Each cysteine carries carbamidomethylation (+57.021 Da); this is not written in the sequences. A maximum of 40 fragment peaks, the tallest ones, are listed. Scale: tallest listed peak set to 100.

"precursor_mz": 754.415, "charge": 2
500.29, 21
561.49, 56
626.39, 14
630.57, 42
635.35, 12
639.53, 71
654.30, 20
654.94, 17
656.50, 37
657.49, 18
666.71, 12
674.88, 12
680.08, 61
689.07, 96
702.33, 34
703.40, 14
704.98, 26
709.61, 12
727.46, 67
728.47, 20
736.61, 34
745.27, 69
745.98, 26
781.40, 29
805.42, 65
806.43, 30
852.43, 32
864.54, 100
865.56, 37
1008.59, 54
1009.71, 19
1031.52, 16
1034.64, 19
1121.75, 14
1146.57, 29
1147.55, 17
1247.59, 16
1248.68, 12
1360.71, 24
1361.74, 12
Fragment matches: y5 (500.29); y6 +R (656.50); y7 +A (727.46); y8 +H (864.54); y10 +GI (1034.64); y11 +S (1121.75); y11²⁺ (561.49); y13²⁺ +AD (654.30); y14²⁺ +T (704.98); b8 (781.40); b9 +A (852.43); b10 +R (1008.59); b13²⁺ +PAT (639.53); b14²⁺ +V (689.07); b7-H2O (626.39); precursor-H2O²⁺ (745.27); y6 M+1 (657.49); y7 M+1 (728.47); y8 M+1 (865.56); b10 M+1 (1009.71)
Matches:
1. VTADSGIHARPATVL 99%
Modified residues: none | Calculated monoisotopic mass: 1506.8154 Da | Matched intensity: 62% | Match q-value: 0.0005 | Protein match: Phosphocarrier protein HPr (ptsH, P08877) | Species: Bacillus subtilis | Measured neutral mass: 1506.815 Da | Order not shown by the fragments: A3-D4, G6-I7, P11-T13

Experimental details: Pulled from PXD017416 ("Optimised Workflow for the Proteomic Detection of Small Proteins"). Taxon: Bacillus subtilis subsp. subtilis str. 168. Sample conditions: strain: 168 trp+; material: cells (intracellular proteins); extract: Lys-C digest; method: LTQ Orbitrap Elite, CID. Fragmentation was carried out by CID. Fragment tolerance: 0.5 m/z.